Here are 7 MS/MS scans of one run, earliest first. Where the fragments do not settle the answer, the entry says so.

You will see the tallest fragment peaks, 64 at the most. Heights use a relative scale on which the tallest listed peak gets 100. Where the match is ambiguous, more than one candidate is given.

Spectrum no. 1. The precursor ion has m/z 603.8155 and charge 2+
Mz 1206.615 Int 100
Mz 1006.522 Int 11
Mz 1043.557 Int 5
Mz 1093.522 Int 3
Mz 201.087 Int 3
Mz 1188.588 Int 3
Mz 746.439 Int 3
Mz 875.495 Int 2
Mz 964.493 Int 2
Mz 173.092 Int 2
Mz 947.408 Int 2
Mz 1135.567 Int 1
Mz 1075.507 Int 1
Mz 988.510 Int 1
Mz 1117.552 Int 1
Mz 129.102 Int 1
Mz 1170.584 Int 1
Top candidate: LEQNVERRY - moderate
Peak labels: y7 (964.493), y8 (1093.522), y8-H2O (1075.507), precursor (1206.615)
Probable second peptide in the scan: AEMETQKEKI/2 at m/z 603.81, with b2 (201.087), y6 (746.439), b8 (947.408), y8 (1006.522), y9 (1135.567)

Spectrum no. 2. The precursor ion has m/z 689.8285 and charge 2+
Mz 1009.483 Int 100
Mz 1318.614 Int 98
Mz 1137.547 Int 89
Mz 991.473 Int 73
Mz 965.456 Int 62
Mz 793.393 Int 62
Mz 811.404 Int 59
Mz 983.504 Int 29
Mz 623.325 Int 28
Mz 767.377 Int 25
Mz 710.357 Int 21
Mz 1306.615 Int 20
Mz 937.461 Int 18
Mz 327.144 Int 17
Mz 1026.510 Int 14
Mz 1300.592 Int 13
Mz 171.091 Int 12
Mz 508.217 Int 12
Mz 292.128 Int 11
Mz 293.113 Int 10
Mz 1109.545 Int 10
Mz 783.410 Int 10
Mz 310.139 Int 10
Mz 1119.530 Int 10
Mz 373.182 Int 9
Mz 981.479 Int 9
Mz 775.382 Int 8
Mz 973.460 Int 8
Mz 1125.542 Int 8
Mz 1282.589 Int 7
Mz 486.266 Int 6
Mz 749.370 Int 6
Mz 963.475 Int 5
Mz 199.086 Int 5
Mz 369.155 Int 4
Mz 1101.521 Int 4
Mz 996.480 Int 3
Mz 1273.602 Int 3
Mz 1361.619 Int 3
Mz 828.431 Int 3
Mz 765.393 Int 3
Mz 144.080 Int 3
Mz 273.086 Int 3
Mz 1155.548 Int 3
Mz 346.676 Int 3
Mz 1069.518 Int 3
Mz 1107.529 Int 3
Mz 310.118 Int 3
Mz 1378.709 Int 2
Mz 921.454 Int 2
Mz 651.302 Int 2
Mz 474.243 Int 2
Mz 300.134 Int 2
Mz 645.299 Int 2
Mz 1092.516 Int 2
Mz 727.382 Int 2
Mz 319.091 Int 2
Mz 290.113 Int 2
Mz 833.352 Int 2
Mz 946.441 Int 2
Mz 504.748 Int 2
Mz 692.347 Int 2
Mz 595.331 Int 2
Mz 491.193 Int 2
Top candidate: no confident match

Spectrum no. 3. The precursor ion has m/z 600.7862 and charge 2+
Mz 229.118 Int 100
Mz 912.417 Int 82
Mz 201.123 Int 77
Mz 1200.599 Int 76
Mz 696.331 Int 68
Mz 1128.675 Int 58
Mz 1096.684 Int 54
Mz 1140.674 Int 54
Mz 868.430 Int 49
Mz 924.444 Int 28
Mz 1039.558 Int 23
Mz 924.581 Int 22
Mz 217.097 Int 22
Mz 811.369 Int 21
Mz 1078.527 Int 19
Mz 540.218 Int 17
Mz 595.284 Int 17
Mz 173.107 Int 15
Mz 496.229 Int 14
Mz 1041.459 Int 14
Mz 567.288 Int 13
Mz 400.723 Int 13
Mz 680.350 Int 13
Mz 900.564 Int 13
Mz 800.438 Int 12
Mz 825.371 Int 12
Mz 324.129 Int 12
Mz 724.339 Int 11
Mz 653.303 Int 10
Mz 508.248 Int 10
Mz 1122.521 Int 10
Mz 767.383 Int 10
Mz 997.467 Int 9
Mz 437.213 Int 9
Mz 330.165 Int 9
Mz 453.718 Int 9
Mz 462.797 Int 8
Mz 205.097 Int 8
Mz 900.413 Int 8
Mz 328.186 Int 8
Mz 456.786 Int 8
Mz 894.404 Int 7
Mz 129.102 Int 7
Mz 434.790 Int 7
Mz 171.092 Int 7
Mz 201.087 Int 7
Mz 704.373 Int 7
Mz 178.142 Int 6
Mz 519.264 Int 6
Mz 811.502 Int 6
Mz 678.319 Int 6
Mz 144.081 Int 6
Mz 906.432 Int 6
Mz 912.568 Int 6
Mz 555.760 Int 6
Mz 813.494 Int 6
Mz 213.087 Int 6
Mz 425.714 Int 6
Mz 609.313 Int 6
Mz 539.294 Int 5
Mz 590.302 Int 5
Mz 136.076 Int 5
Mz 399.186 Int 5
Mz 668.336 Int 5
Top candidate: not identified

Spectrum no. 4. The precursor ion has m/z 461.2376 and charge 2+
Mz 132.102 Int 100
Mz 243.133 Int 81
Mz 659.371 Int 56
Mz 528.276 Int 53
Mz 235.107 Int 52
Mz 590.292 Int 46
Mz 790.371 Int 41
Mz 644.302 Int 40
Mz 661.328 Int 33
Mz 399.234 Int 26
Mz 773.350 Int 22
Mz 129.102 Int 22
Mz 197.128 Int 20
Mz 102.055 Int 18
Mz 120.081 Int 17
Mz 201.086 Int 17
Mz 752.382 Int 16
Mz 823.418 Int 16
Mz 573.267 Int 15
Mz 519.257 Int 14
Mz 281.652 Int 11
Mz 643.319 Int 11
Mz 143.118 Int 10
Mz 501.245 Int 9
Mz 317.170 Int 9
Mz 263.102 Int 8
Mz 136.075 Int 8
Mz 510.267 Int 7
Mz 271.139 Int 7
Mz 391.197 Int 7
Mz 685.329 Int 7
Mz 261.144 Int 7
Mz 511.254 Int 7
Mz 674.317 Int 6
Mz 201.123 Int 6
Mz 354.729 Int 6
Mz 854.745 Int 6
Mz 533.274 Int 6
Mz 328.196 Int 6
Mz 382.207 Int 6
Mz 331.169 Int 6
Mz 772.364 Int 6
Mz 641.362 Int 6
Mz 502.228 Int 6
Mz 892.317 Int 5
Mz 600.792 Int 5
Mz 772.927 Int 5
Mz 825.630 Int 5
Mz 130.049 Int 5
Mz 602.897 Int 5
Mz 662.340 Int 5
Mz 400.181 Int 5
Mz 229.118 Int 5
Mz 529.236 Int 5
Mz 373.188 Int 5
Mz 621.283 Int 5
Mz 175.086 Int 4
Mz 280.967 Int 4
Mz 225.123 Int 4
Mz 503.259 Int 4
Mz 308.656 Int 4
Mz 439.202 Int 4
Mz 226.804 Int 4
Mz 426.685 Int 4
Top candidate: DFKQAAEL - strong
Modifications: none
Formula: C41H64N10O14
Matched intensity: 69%
Bond coverage: 6 of 7
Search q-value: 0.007
Peak labels: y1 (132.102), y2 (261.144), y6 (659.371), b2 (263.102), b3 (391.197), b4 (519.257), b5 (590.292), b6 (661.328), b6 2+ (331.169), b7 (790.371), y2-H2O (243.133), y6-H2O (641.362), b3-H2O (373.188), b4-H2O (501.245), b4-NH3 (502.228), b5-NH3 (573.267), b6-H2O (643.319), b6-NH3 (644.302), b7-H2O (772.364), b7-NH3 (773.350), a2 (235.107), AE internal (201.086), QAA internal (271.139), KQA internal (328.196), KQAA internal (399.234), QAAE internal (400.181), imm. E (102.055), imm. F (120.081)

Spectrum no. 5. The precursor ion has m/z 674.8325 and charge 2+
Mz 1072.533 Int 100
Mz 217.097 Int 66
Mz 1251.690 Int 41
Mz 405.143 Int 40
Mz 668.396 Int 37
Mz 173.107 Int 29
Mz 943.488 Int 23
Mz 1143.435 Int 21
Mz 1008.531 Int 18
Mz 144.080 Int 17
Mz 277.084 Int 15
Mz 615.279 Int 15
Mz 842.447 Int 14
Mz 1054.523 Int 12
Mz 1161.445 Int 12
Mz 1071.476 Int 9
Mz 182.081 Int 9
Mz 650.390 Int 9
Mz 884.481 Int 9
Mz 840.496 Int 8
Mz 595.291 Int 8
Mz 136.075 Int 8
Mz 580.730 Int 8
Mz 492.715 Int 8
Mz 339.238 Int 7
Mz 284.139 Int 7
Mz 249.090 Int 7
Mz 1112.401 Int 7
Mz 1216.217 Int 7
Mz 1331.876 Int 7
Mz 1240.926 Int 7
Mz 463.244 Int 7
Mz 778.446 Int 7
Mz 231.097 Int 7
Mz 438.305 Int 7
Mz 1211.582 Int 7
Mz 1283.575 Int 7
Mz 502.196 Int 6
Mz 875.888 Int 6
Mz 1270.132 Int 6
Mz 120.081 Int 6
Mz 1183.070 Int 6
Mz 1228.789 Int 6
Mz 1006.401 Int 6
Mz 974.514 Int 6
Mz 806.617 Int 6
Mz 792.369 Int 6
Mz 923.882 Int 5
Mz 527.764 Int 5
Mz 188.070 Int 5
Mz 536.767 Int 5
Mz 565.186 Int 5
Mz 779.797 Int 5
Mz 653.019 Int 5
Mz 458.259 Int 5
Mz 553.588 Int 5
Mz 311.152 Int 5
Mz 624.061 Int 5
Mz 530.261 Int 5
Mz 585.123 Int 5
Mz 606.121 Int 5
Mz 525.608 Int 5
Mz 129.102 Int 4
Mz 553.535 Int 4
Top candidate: none found

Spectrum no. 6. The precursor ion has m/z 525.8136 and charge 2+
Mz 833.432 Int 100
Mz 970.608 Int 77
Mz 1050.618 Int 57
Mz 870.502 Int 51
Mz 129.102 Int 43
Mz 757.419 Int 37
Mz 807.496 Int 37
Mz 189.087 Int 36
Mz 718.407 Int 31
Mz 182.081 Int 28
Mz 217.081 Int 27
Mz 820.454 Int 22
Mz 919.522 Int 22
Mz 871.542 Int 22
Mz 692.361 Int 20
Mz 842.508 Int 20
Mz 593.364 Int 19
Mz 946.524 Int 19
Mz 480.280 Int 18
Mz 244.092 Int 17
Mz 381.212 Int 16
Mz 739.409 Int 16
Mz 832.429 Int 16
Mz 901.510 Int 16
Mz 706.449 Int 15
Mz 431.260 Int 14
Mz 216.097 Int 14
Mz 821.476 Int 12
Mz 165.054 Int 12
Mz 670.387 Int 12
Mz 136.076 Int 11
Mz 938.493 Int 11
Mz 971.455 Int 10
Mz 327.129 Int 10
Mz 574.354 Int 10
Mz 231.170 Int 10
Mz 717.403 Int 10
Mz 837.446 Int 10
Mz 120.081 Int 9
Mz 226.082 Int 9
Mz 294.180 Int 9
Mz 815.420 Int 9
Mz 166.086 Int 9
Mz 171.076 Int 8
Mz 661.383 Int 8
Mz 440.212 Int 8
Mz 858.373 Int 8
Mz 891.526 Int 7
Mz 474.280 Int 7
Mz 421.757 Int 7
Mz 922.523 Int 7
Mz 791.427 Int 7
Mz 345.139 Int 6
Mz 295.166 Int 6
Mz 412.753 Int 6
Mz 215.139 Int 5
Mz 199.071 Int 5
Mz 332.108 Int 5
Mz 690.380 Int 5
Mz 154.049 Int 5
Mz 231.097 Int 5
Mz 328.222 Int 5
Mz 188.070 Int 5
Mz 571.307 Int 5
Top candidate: KTSDFLKVL - strong
Modifications: none
Formula: C49H83N11O14
Matched intensity: 17%
Bond coverage: 5 of 8
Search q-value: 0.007
Peak labels: y2 (231.170), y7 (821.476), y8 (922.523), b6 (692.361), b7 (820.454), b8 (919.522), b8-H2O (901.510), a8 (891.526), precursor (1050.618), imm. F (120.081)
Probable second peptide in the scan: SEDGSVRLW/2 at m/z 524.76, with b2 (217.081), b3 (332.108), y3 (474.280), y6 (717.403), y7 (832.429)

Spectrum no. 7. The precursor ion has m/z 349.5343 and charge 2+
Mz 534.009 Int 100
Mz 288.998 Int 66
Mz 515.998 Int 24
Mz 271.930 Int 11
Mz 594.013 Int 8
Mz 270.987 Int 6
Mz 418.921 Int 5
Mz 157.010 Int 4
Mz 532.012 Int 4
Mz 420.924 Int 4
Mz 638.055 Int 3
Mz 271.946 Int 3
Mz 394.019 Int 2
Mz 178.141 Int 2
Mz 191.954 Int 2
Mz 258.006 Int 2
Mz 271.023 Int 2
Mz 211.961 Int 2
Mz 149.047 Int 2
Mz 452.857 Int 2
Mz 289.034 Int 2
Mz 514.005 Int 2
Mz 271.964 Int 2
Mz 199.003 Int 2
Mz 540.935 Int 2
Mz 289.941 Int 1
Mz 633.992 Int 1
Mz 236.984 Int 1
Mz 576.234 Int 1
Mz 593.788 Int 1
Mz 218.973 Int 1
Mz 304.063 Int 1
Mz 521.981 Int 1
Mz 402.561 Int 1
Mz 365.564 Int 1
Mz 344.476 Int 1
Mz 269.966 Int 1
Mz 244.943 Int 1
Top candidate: unassigned

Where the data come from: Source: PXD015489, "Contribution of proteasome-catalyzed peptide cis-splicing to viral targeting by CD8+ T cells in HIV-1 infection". Origin (species): Homo sapiens. Recorded for this sample: strain: C8166; material: T cell line cells; treatment: HIV-1 IIIB infection; extract: HLA class I-bound peptides (W6/32 immunoprecipitation). Digestion: none; peptides measured without protease treatment. Instrument | Orbitrap Fusion Lumos.